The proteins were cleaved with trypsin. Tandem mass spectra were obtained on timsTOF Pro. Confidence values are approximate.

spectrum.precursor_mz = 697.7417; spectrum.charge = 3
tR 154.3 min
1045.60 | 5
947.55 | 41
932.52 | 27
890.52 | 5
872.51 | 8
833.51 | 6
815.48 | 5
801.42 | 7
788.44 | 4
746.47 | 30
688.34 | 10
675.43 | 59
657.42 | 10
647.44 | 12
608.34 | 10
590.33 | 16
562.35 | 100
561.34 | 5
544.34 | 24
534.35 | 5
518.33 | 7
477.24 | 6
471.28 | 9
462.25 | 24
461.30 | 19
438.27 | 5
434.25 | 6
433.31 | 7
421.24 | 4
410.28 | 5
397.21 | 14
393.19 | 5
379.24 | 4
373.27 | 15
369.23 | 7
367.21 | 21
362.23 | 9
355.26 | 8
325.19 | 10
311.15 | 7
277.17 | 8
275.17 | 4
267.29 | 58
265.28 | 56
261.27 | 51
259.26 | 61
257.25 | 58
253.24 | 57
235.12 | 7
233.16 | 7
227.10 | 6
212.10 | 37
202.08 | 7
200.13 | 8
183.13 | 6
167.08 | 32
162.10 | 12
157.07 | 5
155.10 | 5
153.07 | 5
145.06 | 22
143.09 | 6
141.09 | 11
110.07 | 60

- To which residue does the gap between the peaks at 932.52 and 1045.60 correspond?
  The gap amounts to 113.08; the matching residue is leucine or isoleucine (L/I) at residue mass 113.08.

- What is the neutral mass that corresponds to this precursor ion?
  The value is 2090.203 Da, the product of (m/z − 1.00728) and 3.

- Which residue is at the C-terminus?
  L/I (leucine or isoleucine).

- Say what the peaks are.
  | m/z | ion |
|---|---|
| 471.28 | y4 |
| 608.34 | y5 +H |
| 932.52 | y8 +PNI |
| 1045.60 | y9 +L |
| 362.23 | b1 +(tmtpro)-G |
| 461.30 | b2 +V |
| 562.35 | b3 +T |
| 675.43 | b4 +I |
| 746.47 | b5 +A |
| 833.51 | b6 +S |
| 890.52 | b7 +G |
| 947.55 | b8 +G |
| 590.33 | y5-H2O |
| 544.34 | b3-H2O |
| 657.42 | b4-H2O |
| 872.51 | b7-H2O |
| 433.31 | a2 |
| 534.35 | a3 |
| 647.44 | a4 |
| 202.08 | SGG internal |
| 325.19 | LPN internal |
| 438.27 | LPNI internal |
| 477.24 | IHPE internal |
| 688.34 | PNIHPE internal |
| 110.07 | H immonium |

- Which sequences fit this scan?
  (tmtpro)-GVTIASGGVLPNIHPELL (secure, 99%)